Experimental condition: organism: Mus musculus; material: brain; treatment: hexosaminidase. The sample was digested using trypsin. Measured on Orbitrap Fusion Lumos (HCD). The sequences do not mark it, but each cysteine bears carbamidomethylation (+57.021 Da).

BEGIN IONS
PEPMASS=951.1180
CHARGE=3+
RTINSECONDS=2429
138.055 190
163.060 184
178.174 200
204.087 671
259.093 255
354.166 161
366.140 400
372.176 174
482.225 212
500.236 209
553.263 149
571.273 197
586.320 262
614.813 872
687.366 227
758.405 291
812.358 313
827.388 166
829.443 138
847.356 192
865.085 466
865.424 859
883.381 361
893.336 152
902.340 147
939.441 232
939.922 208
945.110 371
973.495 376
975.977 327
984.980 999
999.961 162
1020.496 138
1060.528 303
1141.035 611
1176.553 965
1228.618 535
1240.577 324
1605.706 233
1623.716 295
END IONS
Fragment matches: 586.320 [y6]; 687.366 [y7]; 758.405 [y8]; 829.443 [y9]; 973.495 [y11]; 1060.528 [y12]; 1228.618 [y14]; 614.813 [y14(2+)]; 865.424 [y18(2+)]; 984.980 [y21(2+)]; 1020.496 [y22(2+)]; 1141.035 [y25(2+)]; 1176.553 [y26(2+)]; 1240.577 [y27(2+)]; 827.388 [y27(3+)]; 865.085 [y28(3+)]; 259.093 [b2]; 372.176 [b3]; 500.236 [b4]; 571.273 [b5]; 883.381 [b9]; 1623.716 [b16]; 939.922 [b19(2+)]; 975.977 [y21-H2O(2+)]; 354.166 [b3-H2O]; 482.225 [b4-H2O]; 553.263 [b5-H2O]; 1605.706 [b16-H2O]; 945.110 [prec-H2O(3+)]
Candidate peptides:
#1 EELQAN[-17.0265]GSAPAADKEEPASGSAATPAAAEK (prob. 0.40)
#2 other (prob. 0.60)